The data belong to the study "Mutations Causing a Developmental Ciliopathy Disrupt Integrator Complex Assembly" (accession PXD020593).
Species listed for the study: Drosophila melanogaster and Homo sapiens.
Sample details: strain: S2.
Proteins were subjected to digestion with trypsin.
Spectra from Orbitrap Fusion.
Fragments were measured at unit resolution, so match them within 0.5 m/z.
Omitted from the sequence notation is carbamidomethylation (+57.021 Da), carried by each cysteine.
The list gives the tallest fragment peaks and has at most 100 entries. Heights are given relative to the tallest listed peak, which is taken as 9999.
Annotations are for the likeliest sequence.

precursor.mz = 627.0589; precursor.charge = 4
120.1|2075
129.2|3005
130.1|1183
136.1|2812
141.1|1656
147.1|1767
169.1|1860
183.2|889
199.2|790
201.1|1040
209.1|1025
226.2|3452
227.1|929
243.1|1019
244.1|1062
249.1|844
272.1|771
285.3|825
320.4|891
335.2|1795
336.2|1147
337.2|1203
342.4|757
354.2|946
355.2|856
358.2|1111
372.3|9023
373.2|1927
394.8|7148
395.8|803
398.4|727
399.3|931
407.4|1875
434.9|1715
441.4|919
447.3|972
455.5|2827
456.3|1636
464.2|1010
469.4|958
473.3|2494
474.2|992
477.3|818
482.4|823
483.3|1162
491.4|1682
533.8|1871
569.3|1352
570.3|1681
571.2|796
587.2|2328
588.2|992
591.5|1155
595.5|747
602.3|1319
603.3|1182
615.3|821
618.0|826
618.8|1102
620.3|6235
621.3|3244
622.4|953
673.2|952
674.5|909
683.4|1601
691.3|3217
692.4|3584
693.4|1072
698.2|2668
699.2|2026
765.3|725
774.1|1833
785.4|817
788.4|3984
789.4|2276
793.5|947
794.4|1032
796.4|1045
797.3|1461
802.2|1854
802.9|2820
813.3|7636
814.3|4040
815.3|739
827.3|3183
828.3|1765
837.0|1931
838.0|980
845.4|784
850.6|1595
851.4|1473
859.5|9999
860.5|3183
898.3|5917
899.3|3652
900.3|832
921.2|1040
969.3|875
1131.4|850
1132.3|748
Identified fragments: 147.1 = y1+; 372.3 = y3+; 473.3 = y4+; 620.3 = y5+; 691.3 = y6+; 788.4 = y7+; 394.8 = y7++; 618.8 = y11++; 243.1 = b2+; 358.2 = b3+; 587.2 = b5+; 797.3 = b7+; 399.3 = b7++; 692.4 = b12++; 774.1 = b13++; 859.5 = b15++; 354.2 = y3-H2O+; 683.4 = b12-H2O++; 793.5 = b14-H2O++; 120.1 = Imm-F; 136.1 = Imm-Y; 373.2 = y3+ 13C; 474.2 = y4+ 13C; 588.2 = b5+ 13C; 621.3 = y5+ 13C; 789.4 = y7+ 13C
Hits: {"NKDQTPIFTHSNYGNPAFTPQK": "99%"}
Modified residues: none
Calculated monoisotopic mass: 2504.2084 Da
Share of listed intensity explained: 40%
From protein: Brahma-associated protein 111kD (Bap111, Q9BIW6)
Position in protein: 46-67
Observed mass: 2504.206 Da
Stretches of unproven order: N1-K2, Q4-T5, P6-I7, F8-S11, G14-N15, P20-Q21